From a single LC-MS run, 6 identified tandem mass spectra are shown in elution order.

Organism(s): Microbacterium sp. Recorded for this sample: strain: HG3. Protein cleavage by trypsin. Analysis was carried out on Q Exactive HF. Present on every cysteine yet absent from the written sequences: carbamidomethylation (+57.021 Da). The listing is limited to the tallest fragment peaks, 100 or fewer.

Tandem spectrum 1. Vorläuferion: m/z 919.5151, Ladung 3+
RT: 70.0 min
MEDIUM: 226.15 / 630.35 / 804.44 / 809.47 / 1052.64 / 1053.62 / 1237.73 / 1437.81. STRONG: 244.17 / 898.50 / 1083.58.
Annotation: y2+ +PK (244.17); y6+ (630.35); y10+ (1052.64); b8+ (898.50); b10+ +GQ (1083.58); y2-H2O+ (226.15)
ID: RATLLVEDGQHVTVGQPILVGTLDPK
Estimated probability: 0.90
Bond coverage: 5 of 25; From protein: DNA-directed RNA polymerase subunit beta' (rpoC, A0AAJ5VCT3)

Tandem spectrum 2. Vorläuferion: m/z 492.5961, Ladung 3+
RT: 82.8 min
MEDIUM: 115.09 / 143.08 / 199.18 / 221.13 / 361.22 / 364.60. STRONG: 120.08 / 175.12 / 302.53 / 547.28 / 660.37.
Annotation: y1+ +R (175.12); y3+ +VS (361.22); y5+ +GE (547.28); y6+ +L (660.37); b2+ +AA (143.08); a2+ (115.09)
ID: AASTSIGDLLGEVSR
Estimated probability: 0.90
Bond coverage: 5 of 14; From protein: Transporter (MLI01_31980, A0A4Y4BEI5)

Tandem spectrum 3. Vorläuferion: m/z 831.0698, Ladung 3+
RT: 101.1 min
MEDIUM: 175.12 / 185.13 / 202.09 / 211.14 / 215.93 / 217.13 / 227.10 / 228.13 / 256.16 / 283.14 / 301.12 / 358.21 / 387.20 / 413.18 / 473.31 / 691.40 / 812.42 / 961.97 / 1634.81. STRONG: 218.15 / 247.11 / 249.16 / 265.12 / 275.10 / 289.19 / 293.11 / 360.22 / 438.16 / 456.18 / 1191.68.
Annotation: y2+ +AK (218.15); y3+ +A (289.19); y4+ +A (360.22); y5+ +L (473.31); y19++ (961.97); b2+ +EY (293.11); b3+ +Y (456.18); b2-H2O+ (275.10); b3-H2O+ (438.16); a2+ (265.12); internal-LA (185.13); internal-IN (228.13); internal-LAA (256.16); internal-NDA (301.12)
ID: EYYINDAGAQMDRFASSVLAAAK
Estimated probability: 0.90
Bond coverage: 7 of 22

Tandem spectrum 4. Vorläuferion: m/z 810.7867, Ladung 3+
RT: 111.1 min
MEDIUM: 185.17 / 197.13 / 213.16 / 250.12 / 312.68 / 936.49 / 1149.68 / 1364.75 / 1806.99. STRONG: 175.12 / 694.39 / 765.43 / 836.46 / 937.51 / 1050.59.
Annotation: y1+ +R (175.12); y6+ (694.39); y7+ +A (765.43); y8+ +A (836.46); y9+ +T (937.51); y10+ +L (1050.59); y11+ +V (1149.68); y13+ +NT (1364.75); y17+ (1806.99); b5++ (312.68); b8-NH3+ (936.49); internal-VL-CO (185.17); internal-VP (197.13); internal-VL (213.16)
ID: RVPRDETVLNTVLTAAYSVLGR
Estimated probability: 0.90
Bond coverage: 9 of 21

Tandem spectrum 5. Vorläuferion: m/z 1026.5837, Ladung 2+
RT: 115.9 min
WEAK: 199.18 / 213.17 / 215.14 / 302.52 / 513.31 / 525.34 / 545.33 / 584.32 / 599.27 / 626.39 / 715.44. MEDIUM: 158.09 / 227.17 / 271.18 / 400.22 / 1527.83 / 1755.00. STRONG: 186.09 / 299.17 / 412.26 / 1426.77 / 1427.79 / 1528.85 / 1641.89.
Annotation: y5+ (545.33); y7+ +AV (715.44); y14+ (1426.77); y15+ +T (1527.83); b2+ +NA (186.09); b3+ +I (299.17); b4+ +I (412.26); b5+ +I (525.34); b6+ +T (626.39); a2+ (158.09); a3+ (271.18); internal-II-CO (199.18); internal-IT (215.14); internal-II (227.17); internal-PSADLD (599.27); y14+ 13C (1427.79)
ID: NAIIITPSADLDLAVADLVK
Estimated probability: 0.90
Bond coverage: 7 of 19

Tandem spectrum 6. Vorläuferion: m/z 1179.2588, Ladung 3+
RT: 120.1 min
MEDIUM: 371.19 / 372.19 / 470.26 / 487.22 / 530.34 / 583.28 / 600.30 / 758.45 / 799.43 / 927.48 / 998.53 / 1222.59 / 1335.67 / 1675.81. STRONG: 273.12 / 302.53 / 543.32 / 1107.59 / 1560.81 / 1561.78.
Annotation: y4+ (530.34); y6+ +ID (758.45); y9+ +FSD (1107.59); y10+ +D (1222.59); y11+ +I (1335.67); y13+ +PQ (1560.81); y14+ +D (1675.81); b3+ +TGN (273.12); b4+ +V (372.19); b5+ +D (487.22); b6+ +L (600.30); b6-NH3+ (583.28)
ID: TGNVDLVALGINM(ox)FTQGIDPQIDFSDIDQVKR
Estimated probability: 0.90
Bond coverage: 11 of 31